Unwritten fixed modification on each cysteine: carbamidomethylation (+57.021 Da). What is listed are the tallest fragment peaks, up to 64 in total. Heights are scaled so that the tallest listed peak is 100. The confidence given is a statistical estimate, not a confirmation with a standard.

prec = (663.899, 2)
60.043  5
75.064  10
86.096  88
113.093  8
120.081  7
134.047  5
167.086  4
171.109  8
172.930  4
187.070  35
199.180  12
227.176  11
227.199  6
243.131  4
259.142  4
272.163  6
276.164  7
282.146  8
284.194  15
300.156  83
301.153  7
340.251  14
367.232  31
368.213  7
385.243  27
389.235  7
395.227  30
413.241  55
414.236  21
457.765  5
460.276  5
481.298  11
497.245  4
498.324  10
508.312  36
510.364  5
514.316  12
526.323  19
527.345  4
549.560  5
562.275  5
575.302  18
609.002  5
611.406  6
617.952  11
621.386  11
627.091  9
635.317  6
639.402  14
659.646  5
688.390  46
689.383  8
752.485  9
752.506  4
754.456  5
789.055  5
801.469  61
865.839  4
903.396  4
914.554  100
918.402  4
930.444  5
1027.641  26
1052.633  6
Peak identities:
y3 +IEK	389.24
y4 +A	460.28
y5 +D	575.30
y6 +I	688.39
y7 +L	801.47
y8 +L	914.55
y9 +I	1027.64
y9^2+	514.32
b2 +EG	187.07
b3 +L	300.16
b4 +I	413.24
b5 +L	526.32
b6 +L	639.40
b7 +I	752.49
b3-H2O	282.15
b4-H2O	395.23
b5-H2O	508.31
b6-H2O	621.39
a3	272.16
a4	385.24
a5	498.32
int(LI-CO)	199.18
int(LI)	227.18
int(IE)	243.13
int(GLI)	284.19
immonium L/I	86.10
Peptide: EGLILLIDAIEK
Confidence: firm, 99%
Mods: none
Molecular formula: C61H107N13O19
Calculated mass: 1325.7806 Da
Matched intensity: 73%
Cleavages seen: 8 of 11
Protein: phosphopyruvate hydratase (L484_004312, W9SEQ1)
Residues: 283-294
Neutral mass: 1325.783 Da
Residues whose order the peaks leave open: E1-G2, I10-K12

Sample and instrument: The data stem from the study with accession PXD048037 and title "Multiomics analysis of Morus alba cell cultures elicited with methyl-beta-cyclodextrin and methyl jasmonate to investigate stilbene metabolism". The sample material stems from Morus alba. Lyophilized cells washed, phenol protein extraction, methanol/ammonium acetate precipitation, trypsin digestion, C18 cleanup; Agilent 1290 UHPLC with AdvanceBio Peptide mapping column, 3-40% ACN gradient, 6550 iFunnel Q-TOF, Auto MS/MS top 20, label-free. Experimental condition: material: suspension culture cells; extract: total protein, phenol extraction, tryptic digest; time: 72 h. The digesting enzyme was trypsin. Measured on 6550 iFunnel Q-TOF LC/MS (CID).